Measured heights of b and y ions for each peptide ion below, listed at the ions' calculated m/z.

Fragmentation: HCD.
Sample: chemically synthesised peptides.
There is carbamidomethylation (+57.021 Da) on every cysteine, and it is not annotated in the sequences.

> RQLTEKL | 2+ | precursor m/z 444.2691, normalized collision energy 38
132.102 14 y1
250.153 11 b4 2+
260.197 18 y2
285.167 36 b2
398.251 36 b3
499.299 45 b4
628.341 100 b5
756.436 26 b6

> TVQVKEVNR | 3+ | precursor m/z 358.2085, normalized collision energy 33
175.119 46 y1
201.123 13 b2
289.162 17 y2
323.188 18 y5 2+
329.182 5 b3
372.722 7 y6 2+
388.230 52 y3
436.751 4 y7 2+
486.285 4 y8 2+
517.273 96 y4
645.368 100 y5
744.436 38 y6
872.495 2 y7

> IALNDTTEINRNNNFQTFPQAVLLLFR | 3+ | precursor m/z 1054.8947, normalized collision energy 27
175.119 7 y1
185.128 20 b2
298.213 6 b3
322.187 5 y2
412.255 3 b4
435.271 6 y3
527.282 4 b5
528.832 24 y9 2+
548.355 7 y4
602.366 8 y10 2+
628.330 2 b6
661.440 8 y5
729.378 1 b7
735.371 2 b13 2+
760.508 5 y6
792.392 5 b14 2+
831.545 11 y7
858.420 7 b8
865.926 6 b15 2+
959.604 6 y8
980.480 5 b17 2+
1056.656 100 y9
1085.547 1 b10
1096.590 8 y18 2+
1153.132 6 y19 2+
1203.725 19 y10
1217.653 6 y20 2+
1241.648 2 b11
1268.177 9 y21 2+
1304.772 17 y11
1318.701 6 y22 2+
1355.691 3 b12
1376.214 5 y23 2+
1432.831 9 y12
1433.236 4 y24 2+
1469.734 2 b13
1489.778 2 y25 2+
1525.296 1 y26 2+
1579.900 2 y13
1583.777 4 b14
1730.846 3 b15
1858.904 1 b16

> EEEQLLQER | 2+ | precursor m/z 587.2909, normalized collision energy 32
175.119 17 y1
259.092 17 b2
273.156 1 y4 2+
304.162 25 y2
388.135 4 b3
432.220 70 y3
516.194 3 b4
545.304 100 y4
629.278 3 b5
658.388 64 y5
786.447 30 y6
915.489 30 y7
1044.532 2 y8

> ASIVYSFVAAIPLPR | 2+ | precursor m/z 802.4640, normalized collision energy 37
159.076 7 b2
175.119 9 y1
272.160 47 b3
371.229 12 b4
385.256 3 y3
482.309 100 y4
534.292 1 b5
595.393 29 y5
666.430 40 y6
737.467 77 y7
836.535 57 y8
983.604 42 y9
1070.636 81 y10
1233.699 82 y11
1332.756 20 b13

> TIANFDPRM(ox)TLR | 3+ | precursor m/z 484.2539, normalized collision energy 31
175.119 6 y1
215.139 13 b2
286.176 2 b3
288.203 2 y2
395.224 100 y6 2+
526.271 1 y8 2+
536.286 1 y4
583.293 7 y9 2+
618.811 55 y10 2+
675.353 3 y11 2+

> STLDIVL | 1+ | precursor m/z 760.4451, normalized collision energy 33
189.087 28 b2
231.170 6 y2
302.171 8 b3
417.198 100 b4
530.282 21 b5
629.350 4 b6